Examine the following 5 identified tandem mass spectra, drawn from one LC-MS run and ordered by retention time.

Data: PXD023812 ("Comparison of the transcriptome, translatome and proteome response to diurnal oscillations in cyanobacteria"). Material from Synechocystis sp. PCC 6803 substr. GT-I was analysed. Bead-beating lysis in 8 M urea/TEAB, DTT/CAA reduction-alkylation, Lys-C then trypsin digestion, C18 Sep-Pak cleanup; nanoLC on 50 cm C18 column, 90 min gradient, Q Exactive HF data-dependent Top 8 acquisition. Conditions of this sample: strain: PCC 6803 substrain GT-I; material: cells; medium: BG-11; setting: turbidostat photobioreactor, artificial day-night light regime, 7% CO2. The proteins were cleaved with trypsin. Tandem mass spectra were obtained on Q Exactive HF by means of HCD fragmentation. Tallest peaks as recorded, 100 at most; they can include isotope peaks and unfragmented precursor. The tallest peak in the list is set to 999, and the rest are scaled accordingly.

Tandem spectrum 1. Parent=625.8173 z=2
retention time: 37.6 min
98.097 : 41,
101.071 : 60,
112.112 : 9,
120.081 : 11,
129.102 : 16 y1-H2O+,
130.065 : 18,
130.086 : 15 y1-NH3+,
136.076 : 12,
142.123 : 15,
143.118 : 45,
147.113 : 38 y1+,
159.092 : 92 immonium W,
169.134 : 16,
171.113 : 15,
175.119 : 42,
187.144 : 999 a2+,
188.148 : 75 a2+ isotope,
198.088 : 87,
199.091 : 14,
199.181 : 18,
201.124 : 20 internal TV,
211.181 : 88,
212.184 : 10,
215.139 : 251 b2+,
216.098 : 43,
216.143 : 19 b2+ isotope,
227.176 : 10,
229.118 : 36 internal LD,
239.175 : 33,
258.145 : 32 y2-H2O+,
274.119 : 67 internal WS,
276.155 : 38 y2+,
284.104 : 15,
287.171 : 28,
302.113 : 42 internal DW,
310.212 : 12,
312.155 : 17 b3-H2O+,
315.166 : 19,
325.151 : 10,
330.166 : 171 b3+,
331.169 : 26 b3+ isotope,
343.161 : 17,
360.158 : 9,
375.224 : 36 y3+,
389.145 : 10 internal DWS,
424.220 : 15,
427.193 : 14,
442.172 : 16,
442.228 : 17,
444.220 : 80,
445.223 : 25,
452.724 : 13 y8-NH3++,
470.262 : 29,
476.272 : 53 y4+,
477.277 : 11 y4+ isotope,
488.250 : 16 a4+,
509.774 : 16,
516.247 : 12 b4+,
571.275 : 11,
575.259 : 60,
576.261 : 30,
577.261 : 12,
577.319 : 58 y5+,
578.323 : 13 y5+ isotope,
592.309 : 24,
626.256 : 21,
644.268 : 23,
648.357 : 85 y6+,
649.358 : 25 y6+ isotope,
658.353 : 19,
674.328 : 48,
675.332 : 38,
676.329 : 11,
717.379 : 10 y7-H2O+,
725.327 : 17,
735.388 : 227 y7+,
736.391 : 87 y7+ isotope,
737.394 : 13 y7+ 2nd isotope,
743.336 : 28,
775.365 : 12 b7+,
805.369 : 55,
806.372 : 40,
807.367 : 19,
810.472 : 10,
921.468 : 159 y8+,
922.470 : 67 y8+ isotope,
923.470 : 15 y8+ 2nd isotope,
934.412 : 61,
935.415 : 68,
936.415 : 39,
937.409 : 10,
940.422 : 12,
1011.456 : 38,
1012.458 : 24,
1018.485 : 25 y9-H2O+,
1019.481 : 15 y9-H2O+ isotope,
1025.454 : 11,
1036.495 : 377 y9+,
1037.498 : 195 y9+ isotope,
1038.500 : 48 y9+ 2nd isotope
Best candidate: TLDWSATTVEK
Confidence in the match: 99%
Modifications: none | Chemical formula: C55H87N13O20 | Precursor mass error: +0.8 ppm | Bond coverage: 9 of 10 | Organism: Synechocystis sp.

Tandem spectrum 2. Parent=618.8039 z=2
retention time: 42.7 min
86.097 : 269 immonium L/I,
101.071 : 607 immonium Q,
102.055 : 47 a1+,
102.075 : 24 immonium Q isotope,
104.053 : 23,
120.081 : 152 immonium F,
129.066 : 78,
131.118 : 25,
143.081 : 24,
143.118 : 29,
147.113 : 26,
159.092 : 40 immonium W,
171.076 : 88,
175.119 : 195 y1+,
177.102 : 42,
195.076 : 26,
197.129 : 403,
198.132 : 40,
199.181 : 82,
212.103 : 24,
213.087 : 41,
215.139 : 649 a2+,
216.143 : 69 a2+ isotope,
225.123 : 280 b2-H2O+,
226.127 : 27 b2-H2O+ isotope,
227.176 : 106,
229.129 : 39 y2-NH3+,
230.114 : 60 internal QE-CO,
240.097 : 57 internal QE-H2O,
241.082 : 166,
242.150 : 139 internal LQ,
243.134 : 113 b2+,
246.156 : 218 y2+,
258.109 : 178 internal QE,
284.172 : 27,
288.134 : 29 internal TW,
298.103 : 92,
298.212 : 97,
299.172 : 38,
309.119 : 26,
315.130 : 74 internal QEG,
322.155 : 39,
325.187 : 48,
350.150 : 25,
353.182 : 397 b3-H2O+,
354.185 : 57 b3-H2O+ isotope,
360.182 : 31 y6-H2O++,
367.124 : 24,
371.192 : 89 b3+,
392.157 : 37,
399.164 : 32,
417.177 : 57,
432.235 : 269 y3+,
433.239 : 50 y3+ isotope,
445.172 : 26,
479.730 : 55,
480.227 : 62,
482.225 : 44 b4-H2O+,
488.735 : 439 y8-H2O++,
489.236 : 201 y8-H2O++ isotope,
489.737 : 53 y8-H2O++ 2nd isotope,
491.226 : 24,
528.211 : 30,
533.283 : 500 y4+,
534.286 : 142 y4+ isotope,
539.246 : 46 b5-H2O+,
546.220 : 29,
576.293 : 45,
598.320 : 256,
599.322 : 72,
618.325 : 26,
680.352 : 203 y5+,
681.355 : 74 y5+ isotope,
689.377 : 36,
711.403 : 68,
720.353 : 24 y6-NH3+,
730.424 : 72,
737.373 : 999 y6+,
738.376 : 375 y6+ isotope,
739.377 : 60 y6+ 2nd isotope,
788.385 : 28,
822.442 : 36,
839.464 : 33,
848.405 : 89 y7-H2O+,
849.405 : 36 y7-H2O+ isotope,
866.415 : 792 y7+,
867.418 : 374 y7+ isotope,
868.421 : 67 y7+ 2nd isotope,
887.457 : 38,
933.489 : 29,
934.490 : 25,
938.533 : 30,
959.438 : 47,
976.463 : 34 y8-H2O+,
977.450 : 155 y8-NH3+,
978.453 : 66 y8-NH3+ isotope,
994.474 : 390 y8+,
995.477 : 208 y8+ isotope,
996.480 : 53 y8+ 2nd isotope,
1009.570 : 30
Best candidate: ELQEGFTWAR
Confidence in the match: 99%
Modifications: none | Chemical formula: C56H81N15O17 | Precursor mass error: -0.2 ppm | Bond coverage: 8 of 9 | Organism: Synechocystis sp.
Probably mixed in: LLAVQIPPAGEK (2+), giving y1+ 147.113, b2+ 227.176, b3+ 298.212, y6+ 598.320, y7+ 711.403, y8+ 839.464, y9+ 938.533, y10+ 1009.570

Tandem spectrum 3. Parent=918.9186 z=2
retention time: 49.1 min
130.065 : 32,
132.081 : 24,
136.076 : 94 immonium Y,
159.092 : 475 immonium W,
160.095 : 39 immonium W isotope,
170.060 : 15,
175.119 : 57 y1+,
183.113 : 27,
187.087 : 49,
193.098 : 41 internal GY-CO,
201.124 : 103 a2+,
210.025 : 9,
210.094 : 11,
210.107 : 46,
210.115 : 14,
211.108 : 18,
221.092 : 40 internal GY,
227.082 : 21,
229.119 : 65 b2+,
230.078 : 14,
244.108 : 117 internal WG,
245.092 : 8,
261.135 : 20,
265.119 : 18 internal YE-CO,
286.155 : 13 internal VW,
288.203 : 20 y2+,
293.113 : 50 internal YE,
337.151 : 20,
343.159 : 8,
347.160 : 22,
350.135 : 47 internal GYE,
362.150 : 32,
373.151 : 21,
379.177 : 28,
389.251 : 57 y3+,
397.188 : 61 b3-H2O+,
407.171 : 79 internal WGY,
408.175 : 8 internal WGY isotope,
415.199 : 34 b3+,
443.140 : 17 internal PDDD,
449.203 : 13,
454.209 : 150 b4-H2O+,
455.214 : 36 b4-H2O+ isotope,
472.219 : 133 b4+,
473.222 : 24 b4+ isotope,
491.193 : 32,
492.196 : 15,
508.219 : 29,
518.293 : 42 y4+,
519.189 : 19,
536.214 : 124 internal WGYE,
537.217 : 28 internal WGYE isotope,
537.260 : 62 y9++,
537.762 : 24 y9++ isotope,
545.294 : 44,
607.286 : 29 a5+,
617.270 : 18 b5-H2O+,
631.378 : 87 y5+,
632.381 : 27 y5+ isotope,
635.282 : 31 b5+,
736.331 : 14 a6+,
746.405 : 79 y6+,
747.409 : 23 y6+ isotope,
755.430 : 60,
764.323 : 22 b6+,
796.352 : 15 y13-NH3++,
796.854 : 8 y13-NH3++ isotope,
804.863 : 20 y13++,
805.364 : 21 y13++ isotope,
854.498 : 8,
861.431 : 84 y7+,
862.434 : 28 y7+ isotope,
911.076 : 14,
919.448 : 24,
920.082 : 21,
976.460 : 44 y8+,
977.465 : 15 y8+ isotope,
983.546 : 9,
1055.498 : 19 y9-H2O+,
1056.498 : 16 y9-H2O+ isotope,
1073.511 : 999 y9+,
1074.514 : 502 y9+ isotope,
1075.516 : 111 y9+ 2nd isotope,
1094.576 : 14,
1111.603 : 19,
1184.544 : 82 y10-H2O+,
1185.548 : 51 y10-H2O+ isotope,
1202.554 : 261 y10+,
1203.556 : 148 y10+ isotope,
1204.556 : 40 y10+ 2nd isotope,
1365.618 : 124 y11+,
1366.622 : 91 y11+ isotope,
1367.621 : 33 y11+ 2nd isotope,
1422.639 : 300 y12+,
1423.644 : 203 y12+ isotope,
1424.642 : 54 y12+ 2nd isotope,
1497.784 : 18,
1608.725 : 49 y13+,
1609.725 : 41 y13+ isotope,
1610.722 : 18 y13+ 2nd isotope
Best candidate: EVWGYEPDDDIETIR
Confidence in the match: 99%
Modifications: none | Chemical formula: C81H117N19O30 | Precursor mass error: +0.7 ppm | Bond coverage: 13 of 14 | Organism: Synechocystis sp.

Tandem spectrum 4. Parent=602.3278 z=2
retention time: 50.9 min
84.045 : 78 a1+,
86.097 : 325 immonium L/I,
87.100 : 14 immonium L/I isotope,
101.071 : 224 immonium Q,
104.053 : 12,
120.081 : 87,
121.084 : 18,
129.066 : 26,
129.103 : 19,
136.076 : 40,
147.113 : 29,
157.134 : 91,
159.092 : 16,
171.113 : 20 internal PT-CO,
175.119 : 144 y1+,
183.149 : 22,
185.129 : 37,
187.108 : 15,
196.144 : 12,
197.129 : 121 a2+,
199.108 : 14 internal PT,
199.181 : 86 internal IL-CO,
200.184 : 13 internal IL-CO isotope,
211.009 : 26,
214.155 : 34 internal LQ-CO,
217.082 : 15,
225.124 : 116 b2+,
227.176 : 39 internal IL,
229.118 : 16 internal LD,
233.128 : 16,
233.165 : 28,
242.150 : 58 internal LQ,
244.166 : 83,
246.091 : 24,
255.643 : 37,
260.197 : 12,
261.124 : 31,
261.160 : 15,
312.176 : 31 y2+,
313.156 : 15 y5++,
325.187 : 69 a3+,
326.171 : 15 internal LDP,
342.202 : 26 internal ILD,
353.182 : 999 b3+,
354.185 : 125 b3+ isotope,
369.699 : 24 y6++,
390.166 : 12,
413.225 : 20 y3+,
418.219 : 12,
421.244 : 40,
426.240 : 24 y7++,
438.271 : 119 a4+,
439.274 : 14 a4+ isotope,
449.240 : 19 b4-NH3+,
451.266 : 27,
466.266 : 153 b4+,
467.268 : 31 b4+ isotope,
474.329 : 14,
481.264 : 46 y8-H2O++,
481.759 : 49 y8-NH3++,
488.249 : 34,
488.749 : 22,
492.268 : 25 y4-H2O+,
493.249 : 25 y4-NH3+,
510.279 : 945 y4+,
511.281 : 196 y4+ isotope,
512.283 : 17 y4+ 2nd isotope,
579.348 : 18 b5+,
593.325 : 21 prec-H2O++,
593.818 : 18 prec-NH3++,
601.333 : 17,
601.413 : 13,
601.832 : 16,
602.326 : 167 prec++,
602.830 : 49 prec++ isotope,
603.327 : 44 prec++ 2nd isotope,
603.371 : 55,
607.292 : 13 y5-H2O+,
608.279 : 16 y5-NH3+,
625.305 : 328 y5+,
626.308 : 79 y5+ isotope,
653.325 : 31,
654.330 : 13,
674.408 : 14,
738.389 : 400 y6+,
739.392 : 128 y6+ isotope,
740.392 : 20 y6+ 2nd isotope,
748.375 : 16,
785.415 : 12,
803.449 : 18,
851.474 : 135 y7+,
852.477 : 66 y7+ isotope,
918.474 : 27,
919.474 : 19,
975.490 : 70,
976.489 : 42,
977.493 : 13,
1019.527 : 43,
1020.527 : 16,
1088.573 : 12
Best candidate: (-17.03)-QLQILDPTHR
Confidence in the match: 99%
Modifications: cyclisation to pyroglutamate on the N-terminus | Chemical formula: C53H86N16O16 | Precursor mass error: +0.2 ppm | Bond coverage: 8 of 9 | Organism: Synechocystis sp.

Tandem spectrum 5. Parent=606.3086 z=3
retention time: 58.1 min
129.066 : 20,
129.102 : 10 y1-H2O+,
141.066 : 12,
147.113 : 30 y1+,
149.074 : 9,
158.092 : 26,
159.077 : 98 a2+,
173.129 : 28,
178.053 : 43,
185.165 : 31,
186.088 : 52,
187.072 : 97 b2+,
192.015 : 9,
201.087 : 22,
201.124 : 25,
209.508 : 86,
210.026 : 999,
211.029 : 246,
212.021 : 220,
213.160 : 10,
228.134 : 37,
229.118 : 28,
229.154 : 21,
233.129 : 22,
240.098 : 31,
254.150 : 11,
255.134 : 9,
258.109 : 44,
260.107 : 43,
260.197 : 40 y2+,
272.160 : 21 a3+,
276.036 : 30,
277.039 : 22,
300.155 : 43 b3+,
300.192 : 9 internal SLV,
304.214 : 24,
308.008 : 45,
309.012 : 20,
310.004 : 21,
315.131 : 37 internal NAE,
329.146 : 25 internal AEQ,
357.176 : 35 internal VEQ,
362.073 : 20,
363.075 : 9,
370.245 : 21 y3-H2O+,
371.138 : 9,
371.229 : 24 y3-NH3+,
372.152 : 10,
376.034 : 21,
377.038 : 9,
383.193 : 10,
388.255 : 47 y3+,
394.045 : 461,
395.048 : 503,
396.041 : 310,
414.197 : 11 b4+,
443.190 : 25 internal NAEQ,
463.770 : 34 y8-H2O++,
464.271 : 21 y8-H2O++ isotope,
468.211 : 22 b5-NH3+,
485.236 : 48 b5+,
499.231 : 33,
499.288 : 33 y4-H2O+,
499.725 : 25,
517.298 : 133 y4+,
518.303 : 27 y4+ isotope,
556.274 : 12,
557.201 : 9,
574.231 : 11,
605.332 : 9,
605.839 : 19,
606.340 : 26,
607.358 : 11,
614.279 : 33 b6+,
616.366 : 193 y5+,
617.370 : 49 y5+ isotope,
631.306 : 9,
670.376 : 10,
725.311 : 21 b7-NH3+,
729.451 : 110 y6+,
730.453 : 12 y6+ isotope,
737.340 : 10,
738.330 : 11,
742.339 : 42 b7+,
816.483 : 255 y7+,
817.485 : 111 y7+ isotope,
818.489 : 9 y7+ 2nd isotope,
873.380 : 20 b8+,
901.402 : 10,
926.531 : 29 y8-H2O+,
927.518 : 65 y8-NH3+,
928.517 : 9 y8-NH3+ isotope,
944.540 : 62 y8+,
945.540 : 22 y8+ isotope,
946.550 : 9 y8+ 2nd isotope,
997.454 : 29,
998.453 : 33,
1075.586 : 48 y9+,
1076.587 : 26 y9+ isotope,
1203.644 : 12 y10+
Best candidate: DAINAEQMQSLVEQLK
Confidence in the match: 99%
Modifications: none | Chemical formula: C76H129N21O28S | Precursor mass error: +0.2 ppm | Bond coverage: 14 of 15 | Organism: Synechocystis sp.